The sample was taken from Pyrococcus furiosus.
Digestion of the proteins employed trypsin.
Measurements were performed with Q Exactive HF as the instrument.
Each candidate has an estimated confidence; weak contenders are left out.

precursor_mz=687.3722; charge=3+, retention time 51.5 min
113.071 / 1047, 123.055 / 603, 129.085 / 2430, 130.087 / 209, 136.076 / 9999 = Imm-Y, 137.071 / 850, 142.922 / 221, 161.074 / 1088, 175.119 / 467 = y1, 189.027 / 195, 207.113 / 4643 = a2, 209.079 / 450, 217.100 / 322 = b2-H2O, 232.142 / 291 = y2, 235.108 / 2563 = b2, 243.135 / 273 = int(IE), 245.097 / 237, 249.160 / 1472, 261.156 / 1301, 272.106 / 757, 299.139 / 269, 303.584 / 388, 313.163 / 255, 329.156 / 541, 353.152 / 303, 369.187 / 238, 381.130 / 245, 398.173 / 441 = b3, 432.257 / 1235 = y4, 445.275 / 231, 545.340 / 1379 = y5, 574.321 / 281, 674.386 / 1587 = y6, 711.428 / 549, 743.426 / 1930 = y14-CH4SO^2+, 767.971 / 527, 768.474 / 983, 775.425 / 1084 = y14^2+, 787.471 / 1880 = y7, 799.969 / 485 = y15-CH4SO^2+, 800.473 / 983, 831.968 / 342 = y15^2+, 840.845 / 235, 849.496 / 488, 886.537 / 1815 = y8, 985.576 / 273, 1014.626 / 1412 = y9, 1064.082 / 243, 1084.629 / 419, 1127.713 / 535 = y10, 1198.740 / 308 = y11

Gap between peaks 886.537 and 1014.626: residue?
The step is 128.089; lysine (K) has residue mass 128.095 and matches it.

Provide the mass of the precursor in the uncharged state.
Take the m/z, subtract 1.00728, multiply what remains by 3, and you get 2059.095 Da.

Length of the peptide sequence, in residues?
It has 18 residues.

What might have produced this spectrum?
AYYLGM[Oxidation]M[Oxidation]ALKVIELSLGR (prob. 0.99)

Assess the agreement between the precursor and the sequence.
Theoretical m/z 687.3688; mass error +4.9 ppm.

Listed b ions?
b2 and b3.